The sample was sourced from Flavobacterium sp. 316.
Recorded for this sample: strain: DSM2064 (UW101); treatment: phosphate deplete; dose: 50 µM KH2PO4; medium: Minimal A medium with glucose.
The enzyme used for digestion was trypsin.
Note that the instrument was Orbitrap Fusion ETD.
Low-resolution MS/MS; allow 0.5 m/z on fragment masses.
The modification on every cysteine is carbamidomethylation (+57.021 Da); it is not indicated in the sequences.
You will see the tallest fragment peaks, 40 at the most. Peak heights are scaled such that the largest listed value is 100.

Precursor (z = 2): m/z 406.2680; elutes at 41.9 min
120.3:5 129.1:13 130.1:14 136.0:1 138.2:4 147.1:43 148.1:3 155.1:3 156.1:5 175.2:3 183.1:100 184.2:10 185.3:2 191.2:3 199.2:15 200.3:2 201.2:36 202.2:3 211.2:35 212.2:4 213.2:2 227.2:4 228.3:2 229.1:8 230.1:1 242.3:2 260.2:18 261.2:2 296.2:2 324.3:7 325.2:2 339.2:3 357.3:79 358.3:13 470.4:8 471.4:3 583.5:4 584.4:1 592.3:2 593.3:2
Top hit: EVLIPIK
Conf.: 0.99
Modified residues: none
Chemical formula: C39H70N8O10
Intensity explained: 61%
Cleavages seen: 5 of 6
Measured neutral mass: 810.521 Da
Residues the ladder does not order: E1-V2
Fragment annotation:
| m/z | ion |
|---|---|
| 357.3 | y3 |
| 147.1 | y1 |
| 201.2 | a2 |
| 211.2 | b2-18 |
| 260.2 | y2 |
| 130.1 | y1-17 |
| 358.3 | y3 M+1 |
| 129.1 | y1-18 |
| 470.4 | y4 |
| 229.1 | b2 |
| 324.3 | b3-18 |
| 583.5 | y5 |
| 339.2 | y3-18 |
| 471.4 | y4 M+1 |
| 242.3 | y2-18 |
| 584.4 | y5 M+1 |